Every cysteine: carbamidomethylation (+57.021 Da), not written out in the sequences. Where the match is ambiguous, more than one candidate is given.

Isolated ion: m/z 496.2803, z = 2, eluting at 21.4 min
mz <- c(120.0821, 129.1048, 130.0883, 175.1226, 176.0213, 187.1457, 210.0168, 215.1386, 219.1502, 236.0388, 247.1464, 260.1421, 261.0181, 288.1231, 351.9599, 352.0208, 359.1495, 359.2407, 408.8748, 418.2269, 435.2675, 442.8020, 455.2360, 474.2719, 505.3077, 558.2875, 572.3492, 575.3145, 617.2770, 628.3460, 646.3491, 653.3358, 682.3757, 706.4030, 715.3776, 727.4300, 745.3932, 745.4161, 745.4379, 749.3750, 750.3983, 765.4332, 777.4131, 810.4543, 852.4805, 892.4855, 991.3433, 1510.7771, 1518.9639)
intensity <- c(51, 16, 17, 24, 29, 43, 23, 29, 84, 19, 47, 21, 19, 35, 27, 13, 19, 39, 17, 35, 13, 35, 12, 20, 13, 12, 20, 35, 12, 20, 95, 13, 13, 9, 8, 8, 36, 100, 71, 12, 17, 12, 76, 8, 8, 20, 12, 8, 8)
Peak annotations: [(359.2407, "y3 +AIR"), (474.2719, "y4 +D"), (575.3145, "y5 +T"), (646.3491, "y6 +A"), (745.4161, "y7 +V"), (892.4855, "y8 +F"), (247.1464, "b2 +VF"), (558.2875, "y5-NH3"), (628.3460, "y6-H2O"), (219.1502, "a2"), (120.0821, "immonium F")]
Proposed peptides:
1) VFVATDAIR (prob. 0.99)
Modified residues: none | Molecular formula: C45H74N12O13 | Monoisotopic mass: 990.5498 Da | Precursor mass error: -3.8 ppm | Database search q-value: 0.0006 | Taxon: Mus musculus | Residues whose order the peaks leave open: A7-R9

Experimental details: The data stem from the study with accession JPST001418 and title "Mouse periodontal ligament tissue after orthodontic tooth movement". This one is from Mus musculus. The study profiles the extracellular matrix proteome of mouse molar periodontal ligament and how it changes under mechanical loading. Orthodontic tooth movement was induced with a coil spring for 14 days, the contralateral molar served as control, and the mesial (compression) and distal (tension) sides of the ligament were laser-microdissected and analysed separately. PFA-fixed, EDTA-decalcified cryosections, laser microdissection; SDS extraction, in-gel trypsin digestion; nanoLC C18 40-min gradient on TripleTOF 5600+, data-dependent acquisition, triplicate injections; Mascot search, spectral counting. The peptides come from proteins digested with trypsin. MS used: TripleTOF 5600.